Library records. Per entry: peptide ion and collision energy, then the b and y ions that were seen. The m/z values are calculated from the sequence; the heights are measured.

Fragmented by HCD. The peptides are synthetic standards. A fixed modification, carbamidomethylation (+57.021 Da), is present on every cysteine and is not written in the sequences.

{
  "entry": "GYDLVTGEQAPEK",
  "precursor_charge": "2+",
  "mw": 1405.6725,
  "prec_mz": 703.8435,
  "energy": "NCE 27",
  "peaks": [[147.113,2.1,"y1"],[221.092,10.0,"b2"],[276.155,1.1,"y2"],[336.119,54.8,"b3"],[373.208,29.2,"y3"],[430.211,0.9,"y8^2+"],[444.245,9.9,"y4"],[449.203,25.9,"b4"],[479.746,1.1,"y9^2+"],[548.271,12.6,"b5"],[572.304,5.2,"y5"],[649.319,5.2,"b6"],[675.333,0.1,"y12^2+"],[701.346,5.7,"y6"],[706.341,0.7,"b7"],[758.368,36.0,"y7"],[835.383,0.9,"b8"],[859.416,100.0,"y8"],[958.484,37.9,"y9"],[963.442,0.8,"b9"],[1034.479,2.7,"b10"],[1071.568,7.3,"y10"],[1131.532,0.1,"b11"],[1186.595,7.1,"y11"],[1260.574,0.1,"b12"]]
}

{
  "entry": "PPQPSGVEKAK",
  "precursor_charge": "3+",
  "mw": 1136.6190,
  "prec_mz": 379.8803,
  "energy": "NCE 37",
  "peaks": [[147.113,21.9,"y1"],[195.113,9.9,"b2"],[218.150,40.2,"y2"],[287.682,1.1,"y5^2+"],[323.171,100.0,"b3"],[346.245,26.7,"y3"],[408.235,1.3,"y8^2+"],[420.224,5.6,"b4"],[475.287,31.6,"y4"],[496.264,0.8,"b10^2+"],[507.256,6.2,"b5"],[564.278,24.8,"b6"],[574.356,4.8,"y5"],[631.377,14.4,"y6"],[663.346,3.9,"b7"],[718.409,10.3,"y7"],[815.462,15.4,"y8"]]
}

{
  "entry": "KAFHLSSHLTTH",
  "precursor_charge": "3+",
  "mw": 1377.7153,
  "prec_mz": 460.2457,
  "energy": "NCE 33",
  "peaks": [[156.077,100.0,"y1"],[200.139,3.3,"b2"],[242.637,3.0,"b4^2+"],[257.124,21.9,"y2"],[299.179,1.1,"b5^2+"],[304.661,12.9,"y5^2+"],[342.695,1.3,"b6^2+"],[347.208,2.4,"b3"],[348.177,4.1,"y6^2+"],[358.172,20.3,"y3"],[386.211,0.4,"b7^2+"],[391.693,4.7,"y7^2+"],[448.235,5.9,"y8^2+"],[454.741,6.6,"b8^2+"],[471.256,15.8,"y4"],[484.267,12.2,"b4"],[511.283,2.6,"b9^2+"],[516.765,16.9,"y9^2+"],[561.806,0.7,"b10^2+"],[590.299,5.7,"y10^2+"],[597.351,1.9,"b5"],[608.315,5.7,"y5"],[612.330,0.6,"b11^2+"],[625.817,6.2,"y11^2+"],[684.383,1.0,"b6"],[695.347,3.6,"y6"],[771.415,1.9,"b7"],[782.379,11.3,"y7"],[895.463,6.9,"y8"],[908.474,1.3,"b8"],[1032.522,1.0,"y9"]]
}

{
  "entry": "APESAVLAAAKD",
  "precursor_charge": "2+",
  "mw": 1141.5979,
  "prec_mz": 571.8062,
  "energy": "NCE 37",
  "peaks": [[134.045,4.7,"y1"],[169.097,92.8,"b2"],[262.140,100.0,"y2"],[298.140,33.0,"b3"],[333.177,53.1,"y3"],[385.172,54.3,"b4"],[404.214,53.0,"y4"],[456.209,11.2,"b5"],[475.251,68.1,"y5"],[536.288,43.0,"y11^2+"],[555.277,20.0,"b6"],[588.335,53.3,"y6"],[668.361,24.8,"b7"],[687.404,31.4,"y7"],[739.398,18.0,"b8"],[758.441,23.2,"y8"],[810.436,8.8,"b9"],[845.473,66.5,"y9"],[974.515,40.7,"y10"],[1071.568,5.9,"y11"]]
}

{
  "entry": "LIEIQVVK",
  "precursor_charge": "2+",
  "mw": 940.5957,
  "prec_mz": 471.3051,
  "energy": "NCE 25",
  "peaks": [[147.113,6.4,"y1"],[227.175,30.9,"b2"],[246.181,2.1,"y2"],[345.250,1.3,"y3"],[356.218,4.7,"b3"],[414.763,4.6,"y7^2+"],[469.302,0.9,"b4"],[586.392,13.4,"y5"],[597.361,1.1,"b5"],[715.435,100.0,"y6"],[828.519,13.4,"y7"]]
}

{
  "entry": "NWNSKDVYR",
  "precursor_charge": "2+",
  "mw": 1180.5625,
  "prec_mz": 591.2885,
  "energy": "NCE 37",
  "peaks": [[175.119,65.4,"y1"],[301.130,22.9,"b2"],[338.182,16.7,"y2"],[384.206,7.7,"y6^2+"],[415.172,5.3,"b3"],[437.251,64.0,"y3"],[441.227,15.6,"y7^2+"],[534.267,11.0,"y8^2+"],[552.278,46.7,"y4"],[680.373,23.9,"y5"],[745.326,1.7,"b6"],[767.405,63.0,"y6"],[881.448,100.0,"y7"],[1067.527,4.2,"y8"]]
}

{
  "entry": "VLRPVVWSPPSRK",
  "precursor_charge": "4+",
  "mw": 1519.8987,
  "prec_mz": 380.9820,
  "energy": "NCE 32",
  "peaks": [[147.113,23.4,"y1"],[213.160,3.4,"b2"],[244.153,6.0,"y4^2+"],[292.679,48.1,"y5^2+"],[303.214,2.3,"y2"],[336.195,3.4,"y6^2+"],[369.261,15.6,"b3"],[390.246,12.2,"y3"],[429.235,2.4,"y7^2+"],[466.314,20.8,"b4"],[469.285,7.1,"b8^2+"],[487.299,100.0,"y4"],[565.382,74.6,"b5"],[584.352,81.3,"y5"],[664.450,16.6,"b6"],[671.383,37.0,"y6"],[711.422,4.5,"y12^2+"],[850.530,3.6,"b7"],[857.463,5.7,"y7"]]
}

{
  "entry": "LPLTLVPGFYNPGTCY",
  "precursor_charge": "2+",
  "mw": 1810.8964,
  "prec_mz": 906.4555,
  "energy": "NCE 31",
  "peaks": [[182.081,2.1,"y1"],[211.144,12.5,"b2"],[324.228,4.3,"b3"],[342.112,44.0,"y2"],[425.276,34.1,"b4"],[443.159,6.1,"y3"],[500.181,2.0,"y4"],[538.360,18.4,"b5"],[597.234,100.0,"y5"],[637.428,32.9,"b6"],[711.277,7.1,"y6"],[938.571,5.5,"b9"],[1101.634,5.2,"b10"],[1175.483,14.3,"y10"],[1215.677,9.1,"b11"]]
}

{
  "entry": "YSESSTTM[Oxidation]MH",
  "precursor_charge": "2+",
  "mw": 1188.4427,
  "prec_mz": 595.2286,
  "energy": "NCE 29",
  "peaks": [[156.077,100.0,"y1"],[251.103,66.3,"b2"],[287.117,12.1,"y2"],[434.153,17.0,"y3"],[535.200,27.1,"y4"],[636.248,23.7,"y5"],[723.280,43.7,"y6"],[810.312,73.2,"y7"],[939.355,57.4,"y8"],[1026.387,48.0,"y9"]]
}

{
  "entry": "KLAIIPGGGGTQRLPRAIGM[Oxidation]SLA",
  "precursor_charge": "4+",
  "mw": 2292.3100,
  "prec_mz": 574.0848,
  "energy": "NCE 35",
  "peaks": [[203.139,17.4,"y2"],[242.186,22.2,"b2"],[290.171,2.3,"y3"],[313.223,17.5,"b3"],[318.726,1.5,"b6^2+"],[426.307,100.0,"b4"],[539.392,96.8,"b5"],[585.649,2.6,"y18^3+"],[619.711,24.4,"b19^3+"],[668.723,35.4,"b20^3+"],[697.733,65.5,"b21^3+"],[715.401,3.3,"y13^2+"],[735.428,4.4,"b22^3+"],[743.912,2.0,"y14^2+"],[800.933,4.8,"y16^2+"],[829.444,13.9,"y17^2+"],[834.450,9.4,"y8"],[844.010,4.9,"b17^2+"],[877.970,11.6,"y18^2+"]]
}